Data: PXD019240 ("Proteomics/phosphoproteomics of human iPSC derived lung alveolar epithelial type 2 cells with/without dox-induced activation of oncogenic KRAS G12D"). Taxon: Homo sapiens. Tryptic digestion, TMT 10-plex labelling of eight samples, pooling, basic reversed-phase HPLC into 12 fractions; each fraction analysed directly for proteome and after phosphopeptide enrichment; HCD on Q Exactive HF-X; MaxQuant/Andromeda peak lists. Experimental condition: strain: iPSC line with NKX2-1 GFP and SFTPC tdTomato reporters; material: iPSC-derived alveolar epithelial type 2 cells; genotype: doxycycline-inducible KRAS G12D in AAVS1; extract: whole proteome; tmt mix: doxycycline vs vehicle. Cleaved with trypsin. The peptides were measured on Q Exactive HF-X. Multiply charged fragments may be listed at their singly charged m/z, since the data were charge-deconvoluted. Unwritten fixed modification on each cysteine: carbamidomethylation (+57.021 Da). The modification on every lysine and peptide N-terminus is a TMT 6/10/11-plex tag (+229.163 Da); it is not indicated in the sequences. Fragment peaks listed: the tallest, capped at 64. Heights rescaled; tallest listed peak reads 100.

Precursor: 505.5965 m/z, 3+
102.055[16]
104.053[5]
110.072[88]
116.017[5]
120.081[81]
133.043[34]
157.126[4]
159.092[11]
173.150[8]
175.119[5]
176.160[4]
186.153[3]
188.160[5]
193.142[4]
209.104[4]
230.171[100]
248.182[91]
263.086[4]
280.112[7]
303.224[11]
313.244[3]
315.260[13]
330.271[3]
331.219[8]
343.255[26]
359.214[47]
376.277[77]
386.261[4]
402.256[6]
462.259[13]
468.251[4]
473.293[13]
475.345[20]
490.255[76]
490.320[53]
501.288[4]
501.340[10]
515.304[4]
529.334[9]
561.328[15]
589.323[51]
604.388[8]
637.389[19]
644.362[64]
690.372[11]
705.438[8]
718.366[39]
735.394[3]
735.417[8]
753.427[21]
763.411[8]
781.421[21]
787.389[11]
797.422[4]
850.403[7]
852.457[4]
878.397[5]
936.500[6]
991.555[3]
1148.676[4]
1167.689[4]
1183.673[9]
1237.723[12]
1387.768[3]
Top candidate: EMVECFNK, probability 99%
Chemical formula: C60[13C]8H109N13[15N]2O19S2
Mass error: +0.1 ppm
Intensity explained: 55%
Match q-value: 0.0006
Protein match: Delta(3,5)-Delta(2,4)-dienoyl-CoA isomerase, mitochondrial (ECH1, Q13011)
Protein's organism: Homo sapiens
Precursor neutral mass: 1513.768 Da
Order not fixed by the main ion series: none
Fragment matches: y1+ 376.277, y2+ 490.320, y3+ 637.389, y4+ 797.422, b1+ 359.214, b2+ 490.255, b3+ 589.323, b4+ 718.366, b5+ 878.397, y2-NH3+ 473.293, a1+ 331.219, a2+ 462.259, a3+ 561.328, a4+ 690.372, a5+ 850.403, Imm-E 102.055, Imm-M 104.053, Imm-F 120.081, Imm-C(cam) 133.043, intact tag 230.171